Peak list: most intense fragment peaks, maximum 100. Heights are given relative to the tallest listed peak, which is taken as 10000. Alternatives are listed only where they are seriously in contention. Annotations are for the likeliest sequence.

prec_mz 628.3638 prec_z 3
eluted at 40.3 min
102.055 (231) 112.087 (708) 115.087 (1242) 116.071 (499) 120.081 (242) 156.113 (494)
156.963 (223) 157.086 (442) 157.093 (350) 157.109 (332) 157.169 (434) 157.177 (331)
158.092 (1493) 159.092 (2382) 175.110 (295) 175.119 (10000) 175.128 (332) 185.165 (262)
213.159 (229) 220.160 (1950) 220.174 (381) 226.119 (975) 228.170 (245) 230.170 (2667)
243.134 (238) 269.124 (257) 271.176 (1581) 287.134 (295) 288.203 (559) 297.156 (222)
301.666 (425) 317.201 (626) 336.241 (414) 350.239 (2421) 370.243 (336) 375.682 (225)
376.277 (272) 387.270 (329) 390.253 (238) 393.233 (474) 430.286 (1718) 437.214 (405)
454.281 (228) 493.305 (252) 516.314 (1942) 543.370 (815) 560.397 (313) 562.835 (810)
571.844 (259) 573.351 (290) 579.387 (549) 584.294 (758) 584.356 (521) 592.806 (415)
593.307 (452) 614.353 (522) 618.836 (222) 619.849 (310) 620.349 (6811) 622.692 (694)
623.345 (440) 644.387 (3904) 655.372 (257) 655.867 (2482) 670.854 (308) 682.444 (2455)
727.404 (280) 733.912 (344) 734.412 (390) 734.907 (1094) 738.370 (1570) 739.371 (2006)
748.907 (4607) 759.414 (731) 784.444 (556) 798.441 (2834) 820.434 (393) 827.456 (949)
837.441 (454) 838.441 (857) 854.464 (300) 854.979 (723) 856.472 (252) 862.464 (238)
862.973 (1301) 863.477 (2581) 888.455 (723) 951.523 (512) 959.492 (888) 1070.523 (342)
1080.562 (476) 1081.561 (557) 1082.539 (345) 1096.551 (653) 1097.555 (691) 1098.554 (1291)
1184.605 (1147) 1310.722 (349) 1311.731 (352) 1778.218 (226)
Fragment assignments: 175.119 [y1 +R], 288.203 [y2 +L], 387.270 [y3 +V], 573.351 [y4 +W], 644.387 [y5 +A], 759.414 [y6 +D], 888.455 [y7 +E], 959.492 [y8 +A], 1184.605 [y10 +PQ], 592.806 [y10 2+], 670.854 [y11 2+ +R], 727.404 [y12 2+ +L], 317.201 [b1 +[+229.1629]-S], 430.286 [b2 +L], 543.370 [b3 +L], 350.239 [b4 2+ +R], 562.835 [b8 2+], 620.349 [b9 2+ +D], 1310.722 [b10 +A], 655.867 [b10 2+], 748.907 [b11 2+ +W], 798.441 [b12 2+ +V], 854.979 [b13 2+ +L], 157.109 [y1-H2O], 158.092 [y1-NH3], 271.176 [y2-NH3], 370.243 [y3-NH3], 1070.523 [y9-NH3], 584.294 [y10-NH3 2+], 682.444 [b4-NH3], 390.253 [b5-NH3 2+], 454.281 [b6-NH3 2+], 185.165 [internal-VL-CO], 213.159 [internal-VL], 226.119 [internal-PQ], 297.156 [internal-PQA], 102.055 [imm E], 112.087 [imm R-NH3], 159.092 [imm W], 230.170 [whole tag], 593.307 [y10 2+ isotope], 1311.731 [b10 isotope]
Call: [+229.1629]-SLLRPQAEDAWVLR (99%)
Elemental formula: C82[13C]4H140N23[15N]O23 | Calculated mass: 1882.0628 Da | Matched intensity: 63% | Backbone bonds with an ion: 12 of 13 | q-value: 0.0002 | Measured neutral mass: 1882.070 Da | Order not shown by the fragments: P5-Q6

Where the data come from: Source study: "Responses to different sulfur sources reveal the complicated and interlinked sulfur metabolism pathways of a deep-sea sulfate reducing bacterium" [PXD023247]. Species sampled: Oceanidesulfovibrio marinus. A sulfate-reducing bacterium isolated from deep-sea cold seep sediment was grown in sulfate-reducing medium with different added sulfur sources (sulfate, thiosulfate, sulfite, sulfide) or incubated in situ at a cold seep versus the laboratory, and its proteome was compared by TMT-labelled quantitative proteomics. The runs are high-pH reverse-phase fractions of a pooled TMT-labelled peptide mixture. Experimental condition: run type: fraction series; strain: CS1; material: cells. Digestion protease: trypsin. Instrument and fragmentation method: Q Exactive Plus, HCD.